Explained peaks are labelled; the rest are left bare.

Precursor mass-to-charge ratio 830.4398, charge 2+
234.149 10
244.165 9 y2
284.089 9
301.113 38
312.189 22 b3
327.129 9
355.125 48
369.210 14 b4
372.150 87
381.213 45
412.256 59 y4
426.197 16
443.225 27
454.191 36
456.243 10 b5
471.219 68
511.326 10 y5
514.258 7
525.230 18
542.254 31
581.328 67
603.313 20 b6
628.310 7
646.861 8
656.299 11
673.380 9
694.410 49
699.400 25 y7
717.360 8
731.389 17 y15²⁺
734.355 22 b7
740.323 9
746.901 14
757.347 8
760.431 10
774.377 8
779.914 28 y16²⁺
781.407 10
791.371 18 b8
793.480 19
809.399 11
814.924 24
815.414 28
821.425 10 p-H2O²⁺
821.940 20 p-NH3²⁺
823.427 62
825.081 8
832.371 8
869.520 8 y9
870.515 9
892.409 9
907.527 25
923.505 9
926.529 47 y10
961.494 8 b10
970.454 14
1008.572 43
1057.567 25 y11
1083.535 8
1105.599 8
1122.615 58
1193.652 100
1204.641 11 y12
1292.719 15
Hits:
* TPIGSFMGGLSTVPAPK [confident]
Chemical formula: C75H122N18O22S; Monoisotopic mass: 1658.8702 Da; Error: -3.1 ppm; Backbone bonds with an ion: 12 of 16; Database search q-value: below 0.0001; Measured neutral mass: 1658.865 Da

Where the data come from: Biological source: Flavobacterium sp. F52. The sample: material: whole cells; medium: minimal A medium with glucose. Proteins were subjected to digestion with trypsin. The instrument used was Orbitrap Fusion.